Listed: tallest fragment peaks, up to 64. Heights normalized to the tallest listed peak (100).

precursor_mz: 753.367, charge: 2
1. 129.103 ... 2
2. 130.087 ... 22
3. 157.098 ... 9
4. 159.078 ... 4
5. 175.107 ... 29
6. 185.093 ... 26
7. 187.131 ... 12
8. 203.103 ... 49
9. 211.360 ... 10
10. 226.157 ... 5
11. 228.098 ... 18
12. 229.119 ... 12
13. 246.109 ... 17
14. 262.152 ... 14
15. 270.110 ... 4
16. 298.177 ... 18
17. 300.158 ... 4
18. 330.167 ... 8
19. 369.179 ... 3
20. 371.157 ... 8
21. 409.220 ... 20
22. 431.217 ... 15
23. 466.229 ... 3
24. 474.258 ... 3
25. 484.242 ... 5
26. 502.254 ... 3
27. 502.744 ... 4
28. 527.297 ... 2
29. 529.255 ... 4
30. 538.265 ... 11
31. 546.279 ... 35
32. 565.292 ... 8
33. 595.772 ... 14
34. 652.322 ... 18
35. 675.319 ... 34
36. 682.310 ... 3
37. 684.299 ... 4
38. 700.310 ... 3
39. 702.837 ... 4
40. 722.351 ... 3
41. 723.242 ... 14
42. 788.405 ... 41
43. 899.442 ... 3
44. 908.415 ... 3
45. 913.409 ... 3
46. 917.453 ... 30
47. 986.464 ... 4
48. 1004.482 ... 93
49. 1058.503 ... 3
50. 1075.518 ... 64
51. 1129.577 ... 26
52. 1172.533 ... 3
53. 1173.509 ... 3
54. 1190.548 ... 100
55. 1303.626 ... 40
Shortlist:
1) TTIDASEIEHFSR - 99%
Molecular formula: C64H100N18O24
Calculated monoisotopic mass: 1504.7158 Da
Bonds covered: 11 of 12
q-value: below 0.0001
Protein match: Ubiquinone biosynthesis O-methyltransferase (ubiG, Q2YLN5)
Protein positions: 7-19
Observed mass: 1504.719 Da
Order not shown by the fragments: S12-R13
Annotated peaks:
262.152,y2
409.220,y3
546.279,y4
675.319,y5
788.405,y6
917.453,y7
1004.482,y8
502.744,y8²⁺
1075.518,y9
538.265,y9²⁺
1190.548,y10
595.772,y10²⁺
1303.626,y11
652.322,y11²⁺
702.837,y12²⁺
203.103,b2
431.217,b4
502.254,b5
529.255,y4-NH3
899.442,y7-H2O
986.464,y8-H2O
1058.503,y9-NH3
1172.533,y10-H2O
1173.509,y10-NH3
185.093,b2-H2O
298.177,b3-H2O
484.242,b5-H2O
700.310,b7-H2O
175.107,a2
474.258,a5
159.078,int. AS
229.119,int. ID
300.158,int. IDA
330.167,int. TID

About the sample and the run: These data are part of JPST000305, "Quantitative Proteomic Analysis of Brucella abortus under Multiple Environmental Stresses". The material is from Brucella abortus. Sample conditions: strain: 104-M; material: cells. For digestion, trypsin was used. Source instrument: Q Exactive.